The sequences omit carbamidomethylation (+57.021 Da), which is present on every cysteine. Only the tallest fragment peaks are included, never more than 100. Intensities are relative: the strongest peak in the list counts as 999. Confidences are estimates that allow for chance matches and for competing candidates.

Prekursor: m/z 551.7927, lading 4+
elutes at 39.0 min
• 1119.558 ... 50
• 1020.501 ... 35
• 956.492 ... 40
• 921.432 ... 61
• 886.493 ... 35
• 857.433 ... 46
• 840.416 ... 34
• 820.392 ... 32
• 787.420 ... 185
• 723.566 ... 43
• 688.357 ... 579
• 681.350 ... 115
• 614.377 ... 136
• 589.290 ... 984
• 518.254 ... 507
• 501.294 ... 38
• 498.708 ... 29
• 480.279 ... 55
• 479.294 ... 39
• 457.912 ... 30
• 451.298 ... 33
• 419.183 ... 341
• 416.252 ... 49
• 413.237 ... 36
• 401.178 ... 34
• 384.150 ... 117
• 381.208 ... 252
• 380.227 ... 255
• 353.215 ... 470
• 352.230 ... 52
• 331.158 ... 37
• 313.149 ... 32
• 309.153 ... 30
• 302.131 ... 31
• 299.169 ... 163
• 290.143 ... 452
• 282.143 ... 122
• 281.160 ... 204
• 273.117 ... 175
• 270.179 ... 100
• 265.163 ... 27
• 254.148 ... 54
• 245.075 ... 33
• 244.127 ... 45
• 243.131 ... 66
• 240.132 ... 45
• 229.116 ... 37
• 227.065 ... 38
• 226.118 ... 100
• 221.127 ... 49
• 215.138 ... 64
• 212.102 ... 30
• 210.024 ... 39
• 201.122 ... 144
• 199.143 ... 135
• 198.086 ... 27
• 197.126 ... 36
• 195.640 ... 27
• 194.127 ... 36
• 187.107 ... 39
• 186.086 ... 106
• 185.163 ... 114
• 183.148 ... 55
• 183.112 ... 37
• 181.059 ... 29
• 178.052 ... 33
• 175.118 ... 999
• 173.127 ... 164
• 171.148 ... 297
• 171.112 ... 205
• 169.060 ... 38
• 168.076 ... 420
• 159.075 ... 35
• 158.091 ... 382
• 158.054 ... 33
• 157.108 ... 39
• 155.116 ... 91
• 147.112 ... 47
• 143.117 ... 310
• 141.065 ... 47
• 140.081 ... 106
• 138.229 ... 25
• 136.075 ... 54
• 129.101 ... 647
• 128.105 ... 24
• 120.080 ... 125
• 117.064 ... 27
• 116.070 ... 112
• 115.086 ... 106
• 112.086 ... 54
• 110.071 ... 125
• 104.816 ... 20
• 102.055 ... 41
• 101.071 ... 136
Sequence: QGLVVSDKM(ox)DKTVVVAVEDR, probability 0.99
Modified residues: oxidation on M9 | Calculated mass: 2203.1518 Da | Intensity explained: 69% | Cleavages seen: 10 of 19 | Taxon: Streptomyces coelicolor | Neutral mass: 2203.142 Da | Stretches of unproven order: Q1-G2, V4-T12
Peak annotations: y1 +R at 175.118, y2 +D at 290.143, y3 +E at 419.183, y4 +V at 518.254, y5 +A at 589.290, y6 +V at 688.357, y7 +V at 787.420, y8 +V at 886.493, b2 +QG at 186.086, b3 +L at 299.169, y1-H2O at 157.108, y2-NH3 at 273.117, y3-H2O at 401.178, b2-H2O at 168.076, b2-NH3 at 169.060, b3-H2O at 281.160, b3-NH3 at 282.143, b4-H2O at 380.227, b4-NH3 at 381.208, b5-H2O at 479.294, b5-NH3 at 480.279, b7-H2O at 681.350, a1 at 101.071, a2 at 158.091, internal-GL-CO at 143.117, internal-GL at 171.112, internal-VV-CO at 171.148, internal-TV-CO at 173.127, internal-TV-H2O at 183.112, internal-VS at 187.107, internal-VV at 199.143, internal-TV at 201.122, internal-ED-H2O at 227.065, internal-VE at 229.116, internal-DK at 244.127, internal-ED at 245.075, internal-GLV at 270.179, internal-VSD at 302.131, internal-SDK-H2O at 313.149, internal-SDK at 331.158, Imm-E at 102.055, Imm-R-NH3 at 112.086

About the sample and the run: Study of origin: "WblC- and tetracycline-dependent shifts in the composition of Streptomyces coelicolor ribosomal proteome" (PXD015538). The sample under study is from Streptomyces coelicolor A3(2). Experimental condition: strain: A3(2); material: 70S ribosome fraction; genotype: wild type; treatment: untreated. Digestion protease: trypsin. Precursors were fragmented using HCD; instrument: Q Exactive.